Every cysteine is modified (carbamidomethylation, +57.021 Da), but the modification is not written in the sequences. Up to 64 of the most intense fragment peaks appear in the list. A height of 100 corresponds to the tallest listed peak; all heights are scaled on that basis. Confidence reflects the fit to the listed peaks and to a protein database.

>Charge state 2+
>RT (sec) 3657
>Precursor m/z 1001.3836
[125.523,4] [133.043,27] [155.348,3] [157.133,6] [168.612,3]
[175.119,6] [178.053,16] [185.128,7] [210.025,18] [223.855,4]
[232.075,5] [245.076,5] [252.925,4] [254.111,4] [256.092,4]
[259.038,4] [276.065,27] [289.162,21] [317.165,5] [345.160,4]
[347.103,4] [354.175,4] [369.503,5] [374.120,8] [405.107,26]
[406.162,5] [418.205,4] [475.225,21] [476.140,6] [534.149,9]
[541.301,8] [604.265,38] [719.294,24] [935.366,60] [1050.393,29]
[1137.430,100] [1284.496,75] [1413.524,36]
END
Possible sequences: {"IACDEEFSDSEDEGEGGR": "almost certain"}
Modified residues: only the fixed ones
Formula: C78H116N22O38S
Precursor error: -0.8 ppm
Protein: Histone deacetylase 2 (HDAC2, Q92769)
Protein's organism: Homo sapiens
Precursor neutral mass: 2000.753 Da
Order not shown by the fragments: I1-A2, D4-E5, S10-E11
Annotation: imm C(cam) at 133.04 | a2 at 157.13 | y1 at 175.12 | b2 at 185.13 | int(AC) at 232.08 | int(DE) at 245.08 | int(CD) at 276.07 | y3 at 289.16 | a3 at 317.17 | b3 at 345.16 | int(ACD) at 347.10 | int(DEE) at 374.12 | int(CDE) at 405.11 | int(EEF) at 406.16 | y4 at 418.21 | y5 at 475.23 | int(CDEE) at 534.15 | y6 at 604.27 | y7 at 719.29 | y9 at 935.37 | y10 at 1050.39 | y11 at 1137.43 | y12 at 1284.50 | y13 at 1413.52

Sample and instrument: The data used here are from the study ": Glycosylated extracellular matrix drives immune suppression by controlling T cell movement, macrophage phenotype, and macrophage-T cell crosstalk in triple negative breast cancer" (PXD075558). Species: Homo sapiens. The proteins had been digested by trypsin. Analysis was carried out on Q Exactive.